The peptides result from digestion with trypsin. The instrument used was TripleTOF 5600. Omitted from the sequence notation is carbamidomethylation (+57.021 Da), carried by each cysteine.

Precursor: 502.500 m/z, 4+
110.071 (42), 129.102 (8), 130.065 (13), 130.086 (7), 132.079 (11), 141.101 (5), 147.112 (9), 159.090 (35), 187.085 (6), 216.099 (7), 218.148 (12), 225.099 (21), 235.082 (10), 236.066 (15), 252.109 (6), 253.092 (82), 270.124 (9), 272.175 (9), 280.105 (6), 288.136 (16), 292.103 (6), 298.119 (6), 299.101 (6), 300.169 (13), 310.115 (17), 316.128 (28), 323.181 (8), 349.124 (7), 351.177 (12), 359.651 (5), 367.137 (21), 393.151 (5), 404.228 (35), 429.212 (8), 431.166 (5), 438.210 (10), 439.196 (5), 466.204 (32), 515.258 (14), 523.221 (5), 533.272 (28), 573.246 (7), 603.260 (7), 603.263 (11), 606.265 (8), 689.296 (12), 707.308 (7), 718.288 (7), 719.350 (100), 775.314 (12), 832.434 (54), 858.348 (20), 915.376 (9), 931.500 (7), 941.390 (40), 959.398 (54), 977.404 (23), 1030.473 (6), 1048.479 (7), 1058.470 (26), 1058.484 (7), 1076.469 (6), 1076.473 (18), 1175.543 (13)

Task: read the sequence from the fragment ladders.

For precursor m/z 502.500 and charge 4+: neutral mass 2005.971 Da.

The y series goes from the C-terminus, and its starting value is water plus a proton (19.018):
y1 147.112: +128.094 = K
y2 218.148: +71.036 = A
y3 404.228: +186.080 = W
y4 533.272: +129.044 = E
y5 719.350: +186.078 = W
y6 832.434: +113.084 = L/I
y7 931.500: +99.066 = V
Between the last y ion and the whole peptide (MH+): 1075.48 = a gap, left open

Start at 1.007 (a proton) and follow the b series from the N-terminus:
b2 253.092: +252.085 = a gap (could be D + H, in either order)
b3 310.115: +57.023 = G
b4 367.137: +57.022 = G
b5 466.204: +99.067 = V
b6 603.263: +137.059 = H
b7 718.288: +115.025 = D
b8 775.314: +57.026 = G
b10 977.404: +202.090 = a gap (could be A + M, or T + T, in either order)
b11 1076.473: +99.069 = V
b12 1175.543: +99.070 = V

So far the sequence reads [gap 252.085]GGVHDG[gap 202.090]VVLWEWAK, with masses in place of the unread parts. L stands for leucine or isoleucine, which have the same mass.

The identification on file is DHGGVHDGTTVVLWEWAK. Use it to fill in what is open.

DH weighs 252.086, for the gap of 252.085.
TT weighs 202.095, for the gap of 202.090.
The whole peptide comes to 2005.965 Da, against 2005.971 measured.

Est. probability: 99%
Marked peaks: 110.07 [imm. H] | 129.10 [y1-H2O] | 130.09 [y1-NH3] | 147.11 [y1] | 159.09 [imm. W] | 218.15 [y2] | 225.10 [a2] | 235.08 [b2-H2O] | 252.11 [int(HGG)] | 253.09 [b2] | 272.18 [int(LW-CO)] | 288.14 [int(WE-CO)] | 292.10 [b3-H2O] | 298.12 [int(WE-H2O)] | 300.17 [int(LW)] | 310.12 [b3] | 316.13 [int(WE)] | 349.12 [b4-H2O] | 351.18 [y5-H2O(2+)] | 359.65 [b7(2+)] | 367.14 [b4] | 404.23 [y3] | 429.21 [int(LWE)] | 438.21 [a5] | 466.20 [b5] | 515.26 [y4-H2O] | 533.27 [y4] | 573.25 [int(WEWA)] | 603.26 [b6] | 718.29 [b7] | 719.35 [y5] | 775.31 [b8] | 832.43 [y6] | 858.35 [b9-H2O] | 931.50 [y7] | 959.40 [b10-H2O] | 977.40 [b10] | 1048.48 [a11] | 1058.47 [b11-H2O] | 1076.47 [b11] | 1175.54 [b12]